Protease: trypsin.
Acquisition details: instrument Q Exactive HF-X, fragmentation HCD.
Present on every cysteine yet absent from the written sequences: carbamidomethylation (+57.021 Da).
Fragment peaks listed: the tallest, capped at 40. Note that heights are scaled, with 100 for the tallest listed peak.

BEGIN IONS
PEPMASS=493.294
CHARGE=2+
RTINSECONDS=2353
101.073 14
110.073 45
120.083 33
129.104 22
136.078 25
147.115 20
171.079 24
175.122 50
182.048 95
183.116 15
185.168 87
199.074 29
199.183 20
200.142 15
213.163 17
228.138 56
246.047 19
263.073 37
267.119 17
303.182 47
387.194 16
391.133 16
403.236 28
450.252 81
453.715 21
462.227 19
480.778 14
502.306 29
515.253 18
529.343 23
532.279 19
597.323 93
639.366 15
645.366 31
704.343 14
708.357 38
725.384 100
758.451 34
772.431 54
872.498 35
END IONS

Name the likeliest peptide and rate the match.
INLLQQEK (confident)

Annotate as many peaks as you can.
101.073 = imm Q | 129.104 = y1-H2O | 147.115 = y1 | 200.142 = a2 | 228.138 = b2 | 387.194 = y3-NH3 | 515.253 = y4-NH3 | 532.279 = y4 | 645.366 = y5 | 758.451 = y6 | 872.498 = y7
Likely interfering peptide: DM(+15.99)QFFGAR, charge 2, m/z 494.23; its peaks: 175.122 = y1 | 263.073 = b2 | 303.182 = y3 | 391.133 = b3 | 450.252 = y4 | 597.323 = y5 | 725.384 = y6